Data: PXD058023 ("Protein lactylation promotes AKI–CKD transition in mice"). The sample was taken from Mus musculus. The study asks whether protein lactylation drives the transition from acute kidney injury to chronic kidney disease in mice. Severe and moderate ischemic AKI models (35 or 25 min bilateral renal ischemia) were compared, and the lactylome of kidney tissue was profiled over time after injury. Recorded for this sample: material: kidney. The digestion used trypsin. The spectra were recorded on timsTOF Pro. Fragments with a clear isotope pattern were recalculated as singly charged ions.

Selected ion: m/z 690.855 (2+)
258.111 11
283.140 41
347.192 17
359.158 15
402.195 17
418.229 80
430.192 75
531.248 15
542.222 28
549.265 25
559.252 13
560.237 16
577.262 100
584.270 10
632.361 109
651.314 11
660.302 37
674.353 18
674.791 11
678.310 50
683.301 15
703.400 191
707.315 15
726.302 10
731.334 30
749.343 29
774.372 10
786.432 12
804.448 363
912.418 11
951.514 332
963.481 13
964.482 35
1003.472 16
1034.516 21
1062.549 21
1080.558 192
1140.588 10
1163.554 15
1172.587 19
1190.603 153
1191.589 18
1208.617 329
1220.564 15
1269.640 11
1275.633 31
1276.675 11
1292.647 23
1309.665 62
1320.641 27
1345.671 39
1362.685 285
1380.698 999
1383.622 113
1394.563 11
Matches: {"ATQEFTAK[hydroxyisobutyryl]AEAK": "probable"}
Modifications: hydroxyisobutyrylation on K8 | Calculated mass: 1379.6933 Da | Cleavages seen: 10 of 11 | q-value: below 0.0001 | From protein: N-acetylneuraminate lyase (Npl, Q9DCJ9) | Protein positions: 288-299 | Protein's organism: Mus musculus | Neutral mass: 1379.695 Da | Residues whose order the peaks leave open: A11-K12
Matched peaks:
283.140  b3-H2O
347.192  y3
359.158  int. TQE
402.195  a4
418.229  y4
430.192  b4
549.265  a5
559.252  b5-H2O
560.237  b5-NH3
577.262  b5
632.361  y5
660.302  b6-H2O
678.310  b6
703.400  y6
731.334  b7-H2O
749.343  b7
786.432  y7-H2O
804.448  y7
951.514  y8
963.481  b8
1034.516  b9
1062.549  y9-H2O
1080.558  y9
1163.554  b10
1190.603  y10-H2O
1191.589  y10-NH3
1208.617  y10
1292.647  y11-NH3
1309.665  y11
1380.698  p